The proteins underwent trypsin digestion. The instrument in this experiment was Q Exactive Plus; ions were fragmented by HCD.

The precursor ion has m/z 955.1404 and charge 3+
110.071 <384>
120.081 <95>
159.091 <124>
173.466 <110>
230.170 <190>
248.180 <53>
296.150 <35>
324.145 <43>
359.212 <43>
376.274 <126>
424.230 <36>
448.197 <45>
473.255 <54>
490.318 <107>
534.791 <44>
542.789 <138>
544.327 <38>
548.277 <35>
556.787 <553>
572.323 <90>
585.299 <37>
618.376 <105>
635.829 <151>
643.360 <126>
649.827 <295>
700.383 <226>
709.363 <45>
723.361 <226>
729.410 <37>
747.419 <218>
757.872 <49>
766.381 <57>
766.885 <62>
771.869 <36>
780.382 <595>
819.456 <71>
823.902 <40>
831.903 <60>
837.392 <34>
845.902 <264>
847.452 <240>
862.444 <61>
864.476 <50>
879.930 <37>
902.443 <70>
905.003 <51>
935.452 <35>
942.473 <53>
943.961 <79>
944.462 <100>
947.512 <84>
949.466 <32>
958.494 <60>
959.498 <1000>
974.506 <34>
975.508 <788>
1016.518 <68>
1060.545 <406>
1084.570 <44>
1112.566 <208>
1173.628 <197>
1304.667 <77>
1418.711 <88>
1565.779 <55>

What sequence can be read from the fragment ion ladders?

The 3+ precursor ion, m/z 955.1404, has neutral mass 2862.399 Da.

y series (read from the C-terminus; start 19.018, water plus a proton):
y1 376.274: +357.256 = K(+229.16)
y2 490.318: +114.044 = N
y3 618.376: +128.058 = Q
y4 747.419: +129.043 = E
y5 862.444: +115.025 = D
y6 959.498: +97.054 = P
y7 1060.545: +101.047 = T
y8 1173.628: +113.083 = L/I
y9 1304.667: +131.039 = M
y10 1418.711: +114.044 = N
y11 1565.779: +147.068 = F
Taking the last y ion from MH+ leaves 1297.63 = a gap that this step does not resolve

Series: b; read from: N-terminus; start: a proton (1.007):
b1 359.212: +358.205 = E with the terminal +229.16
b2 473.255: +114.043 = N
b3 572.323: +99.068 = V
b4 643.360: +71.037 = A
b5 700.383: +57.023 = G
b6 847.452: +147.069 = F
b7 975.508: +128.056 = Q
b8 1112.566: +137.058 = H

Between the cleavages of b 1112.566 and y 1565.779, by the precursor mass: 186.07 = W

Calculated mass 2862.416 Da; matched peptide [+229.1629]-ENVAGFQHWFNMLTPDEQNK[+229.1629]. Telling L from I takes more than these masses.

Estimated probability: 0.99
Labelled peaks: {"110.071": "H immonium", "120.081": "F immonium", "159.091": "W immonium", "230.170": "cleaved tag", "296.150": "int HW-CO", "324.145": "int HW", "359.212": "b1", "376.274": "y1", "448.197": "int WFN", "473.255": "b2", "490.318": "y2", "544.327": "a3", "548.277": "b8-NH3++", "556.787": "b8++", "572.323": "b3", "618.376": "y3", "643.360": "b4", "649.827": "b9++", "700.383": "b5", "723.361": "b10++", "729.410": "y4-H2O", "747.419": "y4", "771.869": "b11-NH3++", "780.382": "b11++", "819.456": "a6", "837.392": "b12-NH3++", "845.902": "b12++", "847.452": "b6", "862.444": "y5", "902.443": "b13++", "942.473": "y6-NH3", "943.961": "b14-H2O++", "944.462": "b14-NH3++", "947.512": "a7", "949.466": "parent-NH3+++", "959.498": "y6", "975.508": "b7", "1060.545": "y7", "1084.570": "a8", "1112.566": "b8", "1173.628": "y8", "1304.667": "y9", "1418.711": "y10", "1565.779": "y11"}